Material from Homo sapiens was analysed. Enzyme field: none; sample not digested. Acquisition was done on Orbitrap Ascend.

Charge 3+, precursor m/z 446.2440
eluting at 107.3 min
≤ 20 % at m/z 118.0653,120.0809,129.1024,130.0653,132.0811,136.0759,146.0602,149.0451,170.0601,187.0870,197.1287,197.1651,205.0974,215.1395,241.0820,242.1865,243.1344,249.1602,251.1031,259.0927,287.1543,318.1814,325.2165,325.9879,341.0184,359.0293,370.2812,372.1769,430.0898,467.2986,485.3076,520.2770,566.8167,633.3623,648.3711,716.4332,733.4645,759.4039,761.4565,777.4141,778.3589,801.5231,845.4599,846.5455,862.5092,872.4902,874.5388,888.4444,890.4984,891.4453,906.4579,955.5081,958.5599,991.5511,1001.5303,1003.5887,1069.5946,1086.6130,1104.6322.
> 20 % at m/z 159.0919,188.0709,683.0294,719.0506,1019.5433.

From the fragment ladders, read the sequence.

The precursor is at m/z 446.2440, its charge is 3+, and its neutral mass is 1335.710 Da.

In the b series, reading runs from the N-terminus and begins at a proton (1.007):
b2 242.1865: +241.1792 = possibly K + L/I
b3 370.2812: +128.0947 = K
b4 485.3076: +115.0264 = D
b5 648.3711: +163.0635 = Y
b6 761.4565: +113.0854 = L/I
b7 890.4984: +129.0419 = E
b8 1019.5433: +129.0449 = E
Subtracting water and the last b ion from MH+: 299.16 = possibly L/I + W

These singly charged ions give only part of the sequence: {241.1792}KDYLEE{299.16}. Read L as L or I.

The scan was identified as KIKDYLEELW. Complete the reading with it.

- KI: calculated 241.179, observed 241.1792
- LW: calculated 299.163, observed 299.16
Total: 1335.707 Da calculated, 1335.710 Da from the precursor.

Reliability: confident
Explained peaks: y1 (205.0974); y2 (318.1814); b2 (242.1865); b3 (370.2812); b4 (485.3076); b5 (648.3711); b6 (761.4565); b7 (890.4984); b8 (1019.5433); b9^2 (566.8167); y1-H2O (187.0870); b4-H2O (467.2986); b7-H2O (872.4902); b8-H2O (1001.5303); a6 (733.4645); a7 (862.5092); a8 (991.5511); int. LEE (372.1769); int. IKDY (520.2770); imm. Y (136.0759); imm. W (159.0919)